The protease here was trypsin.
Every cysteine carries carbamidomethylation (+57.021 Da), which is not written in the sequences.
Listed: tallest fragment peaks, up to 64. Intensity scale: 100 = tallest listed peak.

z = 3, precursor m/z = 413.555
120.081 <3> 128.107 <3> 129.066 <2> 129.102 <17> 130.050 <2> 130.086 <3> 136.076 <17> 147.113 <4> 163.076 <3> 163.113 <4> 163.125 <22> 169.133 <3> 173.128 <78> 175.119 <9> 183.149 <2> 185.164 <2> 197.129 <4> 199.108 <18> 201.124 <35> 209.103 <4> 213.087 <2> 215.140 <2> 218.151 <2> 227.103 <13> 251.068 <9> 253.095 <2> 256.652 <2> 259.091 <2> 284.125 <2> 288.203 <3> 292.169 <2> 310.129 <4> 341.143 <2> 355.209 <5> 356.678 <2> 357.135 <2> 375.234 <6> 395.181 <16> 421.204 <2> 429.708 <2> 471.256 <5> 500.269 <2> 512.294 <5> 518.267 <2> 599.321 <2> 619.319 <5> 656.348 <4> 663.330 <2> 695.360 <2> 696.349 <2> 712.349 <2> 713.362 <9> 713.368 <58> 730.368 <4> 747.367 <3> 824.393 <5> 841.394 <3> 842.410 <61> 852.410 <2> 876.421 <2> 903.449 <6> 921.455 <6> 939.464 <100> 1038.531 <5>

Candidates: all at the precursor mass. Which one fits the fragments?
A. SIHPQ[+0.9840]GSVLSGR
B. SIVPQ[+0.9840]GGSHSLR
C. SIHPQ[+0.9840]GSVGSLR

The answer is B. The b and y ion matches total 3 for A, 12 for B and 5 for C.

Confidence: near certain, 99%
Explained peaks: 169.133 (VP-CO internal), 173.128 (a2+), 175.119 (y1+), 197.129 (VP internal), 199.108 (PQ[+0.9840]-CO internal), 201.124 (b2+), 227.103 (PQ[+0.9840] internal), 256.652 (y4++), 284.125 (PQ[+0.9840]G internal), 288.203 (y2+), 341.143 (PQ[+0.9840]GG internal), 375.234 (y3+), 512.294 (y4+), 599.321 (y5+), 656.348 (y6+), 695.360 (y7-H2O+), 696.349 (y7-NH3+), 713.368 (y7+), 842.410 (y8+), 921.455 (y9-H2O+), 939.464 (y9+), 1038.531 (y10+)